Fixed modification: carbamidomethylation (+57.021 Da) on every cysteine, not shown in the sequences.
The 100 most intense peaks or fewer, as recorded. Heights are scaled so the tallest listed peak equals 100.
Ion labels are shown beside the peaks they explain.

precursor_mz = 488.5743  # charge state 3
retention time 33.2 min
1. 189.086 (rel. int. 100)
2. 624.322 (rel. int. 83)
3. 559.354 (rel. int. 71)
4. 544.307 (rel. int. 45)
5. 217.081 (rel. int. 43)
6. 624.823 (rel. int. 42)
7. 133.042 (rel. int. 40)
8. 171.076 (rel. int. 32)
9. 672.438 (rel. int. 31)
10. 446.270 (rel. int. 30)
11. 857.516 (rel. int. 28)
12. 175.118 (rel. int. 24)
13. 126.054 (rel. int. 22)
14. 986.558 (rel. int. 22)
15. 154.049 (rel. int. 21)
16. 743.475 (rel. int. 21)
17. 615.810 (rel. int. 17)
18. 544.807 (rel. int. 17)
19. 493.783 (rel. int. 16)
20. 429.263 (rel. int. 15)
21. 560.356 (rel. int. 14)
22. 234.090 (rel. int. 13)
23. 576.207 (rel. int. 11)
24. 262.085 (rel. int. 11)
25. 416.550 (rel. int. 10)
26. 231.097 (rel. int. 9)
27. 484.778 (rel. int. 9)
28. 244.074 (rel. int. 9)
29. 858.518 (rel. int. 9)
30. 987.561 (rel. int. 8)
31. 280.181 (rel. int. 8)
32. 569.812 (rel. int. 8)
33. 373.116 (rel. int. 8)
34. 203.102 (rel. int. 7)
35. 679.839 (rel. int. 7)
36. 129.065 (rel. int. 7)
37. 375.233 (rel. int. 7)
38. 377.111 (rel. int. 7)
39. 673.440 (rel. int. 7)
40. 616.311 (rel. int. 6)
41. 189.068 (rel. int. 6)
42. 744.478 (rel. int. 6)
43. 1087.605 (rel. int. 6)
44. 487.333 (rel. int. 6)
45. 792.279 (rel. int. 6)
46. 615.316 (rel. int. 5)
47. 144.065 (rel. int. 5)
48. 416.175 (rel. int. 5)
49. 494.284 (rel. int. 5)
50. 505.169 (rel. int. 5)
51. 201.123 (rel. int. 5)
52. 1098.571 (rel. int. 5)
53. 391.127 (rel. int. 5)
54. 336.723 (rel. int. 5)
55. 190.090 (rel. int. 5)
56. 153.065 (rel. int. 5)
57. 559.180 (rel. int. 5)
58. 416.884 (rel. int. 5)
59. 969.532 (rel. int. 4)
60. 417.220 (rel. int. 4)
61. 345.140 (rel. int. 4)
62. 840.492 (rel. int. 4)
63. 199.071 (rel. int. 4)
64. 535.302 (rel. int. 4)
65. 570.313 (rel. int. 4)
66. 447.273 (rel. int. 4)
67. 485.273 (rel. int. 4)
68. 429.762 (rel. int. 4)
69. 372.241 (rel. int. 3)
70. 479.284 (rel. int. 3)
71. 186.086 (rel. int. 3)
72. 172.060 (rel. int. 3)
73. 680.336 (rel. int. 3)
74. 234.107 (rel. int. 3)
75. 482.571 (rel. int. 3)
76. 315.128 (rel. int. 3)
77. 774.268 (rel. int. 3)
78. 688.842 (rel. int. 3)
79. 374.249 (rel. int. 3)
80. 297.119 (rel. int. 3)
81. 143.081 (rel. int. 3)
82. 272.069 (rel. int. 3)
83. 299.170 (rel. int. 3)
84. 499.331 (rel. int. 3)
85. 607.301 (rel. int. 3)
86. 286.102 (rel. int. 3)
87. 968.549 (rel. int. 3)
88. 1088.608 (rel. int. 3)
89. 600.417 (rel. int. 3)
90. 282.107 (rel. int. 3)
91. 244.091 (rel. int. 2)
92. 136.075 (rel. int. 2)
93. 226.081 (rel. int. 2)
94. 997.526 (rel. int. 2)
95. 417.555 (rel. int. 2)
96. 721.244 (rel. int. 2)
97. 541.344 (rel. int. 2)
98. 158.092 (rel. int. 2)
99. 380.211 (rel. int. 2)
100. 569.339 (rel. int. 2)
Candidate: unassigned

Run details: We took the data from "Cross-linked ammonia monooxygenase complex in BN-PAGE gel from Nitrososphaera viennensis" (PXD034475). Sample source (organism): Nitrososphaera viennensis EN76. Sample details: strain: EN76; material: membrane protein complex (ammonia monooxygenase band); treatment: DSSO cross-linking; medium: freshwater medium with ammonium chloride and pyruvate, continuous culture; extract: DDM membrane extract, BN-PAGE band 7. For digestion, trypsin was used. Peptides were fragmented with HCD and the spectra were recorded on Q Exactive HF.